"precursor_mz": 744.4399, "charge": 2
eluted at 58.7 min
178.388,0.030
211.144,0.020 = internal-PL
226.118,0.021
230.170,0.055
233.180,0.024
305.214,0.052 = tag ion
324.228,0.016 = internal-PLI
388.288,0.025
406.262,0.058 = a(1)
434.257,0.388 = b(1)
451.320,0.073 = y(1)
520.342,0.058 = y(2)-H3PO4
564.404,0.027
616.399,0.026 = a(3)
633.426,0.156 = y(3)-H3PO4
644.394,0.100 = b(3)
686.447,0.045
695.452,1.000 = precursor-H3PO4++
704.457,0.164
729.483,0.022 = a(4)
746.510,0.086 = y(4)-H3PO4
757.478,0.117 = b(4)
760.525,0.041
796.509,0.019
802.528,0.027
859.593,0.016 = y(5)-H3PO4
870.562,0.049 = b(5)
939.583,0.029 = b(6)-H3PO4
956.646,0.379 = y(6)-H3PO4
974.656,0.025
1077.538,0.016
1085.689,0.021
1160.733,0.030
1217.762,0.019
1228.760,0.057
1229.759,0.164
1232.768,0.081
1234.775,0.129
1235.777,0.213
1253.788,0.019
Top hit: [+304.2071]-EPLIIS[+79.9663]K[+304.2071]
ID confidence: 0.90
Competing matches: [+304.2071]-EPLILS[+79.9663]K[+304.2071] (confidence 0.05)
The sequence fits with Ile and with Leu.
Theoretical neutral mass: 1486.8657 Da; Share of listed intensity explained: 68%

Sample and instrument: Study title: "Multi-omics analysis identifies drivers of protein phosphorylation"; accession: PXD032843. Species: Mus musculus. Conditions of this sample: strain: Collaborative Cross strains (mixed in multiplex); material: kidney; treatment: fasted 6 hours; extract: Fe-NTA phosphopeptide enrichment; multiplexed samples: male and female mice of 58 Collaborative Cross strains plus pooled reference. The protein sample was treated with trypsin for digestion. The fragments were produced by HCD.